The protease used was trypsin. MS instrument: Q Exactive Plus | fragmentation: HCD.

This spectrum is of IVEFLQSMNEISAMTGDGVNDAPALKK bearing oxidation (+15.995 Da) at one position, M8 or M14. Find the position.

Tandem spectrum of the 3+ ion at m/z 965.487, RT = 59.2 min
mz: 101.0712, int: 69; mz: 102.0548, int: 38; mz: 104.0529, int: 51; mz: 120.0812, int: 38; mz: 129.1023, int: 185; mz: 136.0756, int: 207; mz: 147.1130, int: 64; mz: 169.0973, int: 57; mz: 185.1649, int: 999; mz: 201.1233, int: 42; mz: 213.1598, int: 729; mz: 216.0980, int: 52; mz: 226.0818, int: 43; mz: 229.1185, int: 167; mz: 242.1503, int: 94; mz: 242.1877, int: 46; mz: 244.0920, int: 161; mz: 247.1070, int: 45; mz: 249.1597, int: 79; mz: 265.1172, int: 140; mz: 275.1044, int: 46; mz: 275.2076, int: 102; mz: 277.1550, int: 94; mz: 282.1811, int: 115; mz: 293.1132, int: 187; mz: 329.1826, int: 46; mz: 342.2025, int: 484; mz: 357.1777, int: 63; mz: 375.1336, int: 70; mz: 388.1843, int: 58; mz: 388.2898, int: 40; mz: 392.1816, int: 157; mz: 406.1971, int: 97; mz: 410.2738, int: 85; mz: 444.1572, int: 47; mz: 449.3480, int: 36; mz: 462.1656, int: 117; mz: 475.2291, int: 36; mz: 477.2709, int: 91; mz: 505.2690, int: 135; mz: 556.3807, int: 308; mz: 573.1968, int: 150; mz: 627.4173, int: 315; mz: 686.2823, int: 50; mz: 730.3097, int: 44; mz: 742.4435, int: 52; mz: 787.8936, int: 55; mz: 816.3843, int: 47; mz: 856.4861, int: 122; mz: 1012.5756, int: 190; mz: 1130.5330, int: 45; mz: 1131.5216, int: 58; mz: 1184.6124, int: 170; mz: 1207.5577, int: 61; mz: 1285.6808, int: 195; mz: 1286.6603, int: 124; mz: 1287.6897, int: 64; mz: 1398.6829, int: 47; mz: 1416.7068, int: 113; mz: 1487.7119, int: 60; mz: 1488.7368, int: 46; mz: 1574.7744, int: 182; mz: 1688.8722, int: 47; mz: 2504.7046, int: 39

It sits on M8: IVEFLQSM(+15.99)NEISAMTGDGVNDAPALKK. It is M8, and not M14, that fits b_10 at 1207.5577, y_14 at 1416.7068 and y_16 at 1574.7744.

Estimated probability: 99%
Annotated peaks:
y_1: 147.11
y_2: 275.21
y_3: 388.29
y_5: 556.38
y_6: 627.42
y_7: 742.44
y_8: 856.49
y_10: 1012.58
y_12: 1184.61
y_13: 1285.68
y_14: 1416.71
y_16: 1574.77
y_16^2: 787.89
b_2: 213.16
b_3: 342.20
b_10: 1207.56
y_1-18: 129.10
y_14-18: 1398.68
a_2: 185.16
internal AP: 169.10
internal IS: 201.12
internal QS: 216.10
internal NE-18: 226.08
internal VE: 229.12
internal LQ: 242.15
internal LK: 242.19
internal NE: 244.09
internal PAL: 282.18
internal LQS: 329.18
internal NEI: 357.18
internal PALK: 410.27
immonium Q: 101.07
immonium E: 102.05
immonium M: 104.05
immonium F: 120.08